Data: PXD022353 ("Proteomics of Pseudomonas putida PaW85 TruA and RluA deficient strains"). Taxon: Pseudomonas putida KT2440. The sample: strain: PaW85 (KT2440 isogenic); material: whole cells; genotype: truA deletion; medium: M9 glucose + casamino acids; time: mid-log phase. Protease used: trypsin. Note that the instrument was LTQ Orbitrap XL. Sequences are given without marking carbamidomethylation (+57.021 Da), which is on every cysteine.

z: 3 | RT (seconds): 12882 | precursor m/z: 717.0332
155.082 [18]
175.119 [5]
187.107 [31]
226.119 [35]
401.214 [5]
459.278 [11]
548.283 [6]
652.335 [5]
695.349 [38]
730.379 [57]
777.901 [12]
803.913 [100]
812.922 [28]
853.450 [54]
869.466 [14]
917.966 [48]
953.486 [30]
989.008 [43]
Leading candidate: ATAAEVFGVALEDVTTDQRR (confidence 90%)
Mods: none | Molecular formula: C91H149N27O33 | Calculated monoisotopic mass: 2148.0811 Da | Precursor mass error: -1.6 ppm | Share of listed intensity explained: 75% | Bond coverage: 9 of 19 | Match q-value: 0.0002 | Organism: Pseudomonas putida | Neutral mass: 2148.078 Da
Annotated peaks: y1 = 175.119 | y3 = 459.278 | y11++ = 652.335 | y13++ = 730.379 | y14++ = 803.913 | y15++ = 853.450 | y16++ = 917.966 | y17++ = 953.486 | y18++ = 989.008 | b2-H2O = 155.082 | b3-H2O = 226.119